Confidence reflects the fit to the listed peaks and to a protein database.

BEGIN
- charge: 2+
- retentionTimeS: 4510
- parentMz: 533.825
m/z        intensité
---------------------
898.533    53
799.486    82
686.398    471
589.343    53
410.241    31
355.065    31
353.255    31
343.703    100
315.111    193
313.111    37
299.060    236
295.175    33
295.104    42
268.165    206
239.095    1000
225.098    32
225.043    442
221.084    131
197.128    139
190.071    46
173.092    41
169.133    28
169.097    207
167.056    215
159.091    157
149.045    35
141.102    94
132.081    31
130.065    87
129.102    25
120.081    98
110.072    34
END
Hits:
1) APVIPPGIFR | 90%
Formula: C52H83N13O11
Explained intensity: 30%
Bond coverage: 4 of 9
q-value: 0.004
Observed mass: 1065.635 Da
Peaks accounted for: 120.081 (imm(F)), 141.102 (a2), 169.097 (b2), 268.165 (b3), 295.175 (y5(2+)), 343.703 (y6(2+)), 589.343 (y5), 686.398 (y6), 799.486 (y7)

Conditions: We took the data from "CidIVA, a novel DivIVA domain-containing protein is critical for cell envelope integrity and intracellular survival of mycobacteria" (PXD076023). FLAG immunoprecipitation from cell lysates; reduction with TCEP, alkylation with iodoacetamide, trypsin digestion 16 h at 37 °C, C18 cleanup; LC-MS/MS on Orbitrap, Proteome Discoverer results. Sample conditions: organism: Mycobacterium smegmatis; material: cell lysate immunoprecipitate; treatment: anti-FLAG pull-down; time: 12 h growth. Protein cleavage by trypsin. Recorded with HCD fragmentation (instrument: orbitrap).